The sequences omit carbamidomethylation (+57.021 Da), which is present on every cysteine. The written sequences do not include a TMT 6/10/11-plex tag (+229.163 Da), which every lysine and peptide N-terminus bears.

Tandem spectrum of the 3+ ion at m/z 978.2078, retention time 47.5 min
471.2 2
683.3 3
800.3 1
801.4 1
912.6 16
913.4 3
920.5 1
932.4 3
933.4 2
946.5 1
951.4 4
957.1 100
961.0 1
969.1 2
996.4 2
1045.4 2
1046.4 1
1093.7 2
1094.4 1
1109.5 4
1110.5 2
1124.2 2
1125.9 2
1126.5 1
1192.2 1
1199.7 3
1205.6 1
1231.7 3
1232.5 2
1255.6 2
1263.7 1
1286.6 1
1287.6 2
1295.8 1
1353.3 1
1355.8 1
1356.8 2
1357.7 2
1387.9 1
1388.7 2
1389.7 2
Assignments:
683.3  b_4+
912.6  b_13++
996.4  y_6+
1109.5  y_7+
1110.5  y_7+ M+1
1231.7  y_18++
Best candidate: IQPDTIIQVWREDIPVNYM(+15.99)K (strong)
Modifications: oxidation on M19
Elemental formula: C128[13C]8H216N30[15N]2O37S
Monoisotopic mass: 2931.5934 Da
Error: +2.8 ppm
From protein: Beta-hexosaminidase subunit alpha (HEXA, P06865)
Position in protein: 383-402
Neutral mass: 2931.602 Da
Stretches of unproven order: I1-Q2, P3-D4, T5-D13, P15-K20

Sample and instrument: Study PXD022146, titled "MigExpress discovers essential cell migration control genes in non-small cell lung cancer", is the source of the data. Species of origin: Homo sapiens. Sample details: material: cultured cells (cell lysate); medium: RPMI with 10% FBS. Protein cleavage by trypsin. Tandem mass spectra were obtained on Orbitrap Fusion Lumos by means of CID fragmentation. Low-resolution MS/MS; allow 0.5 m/z on fragment masses.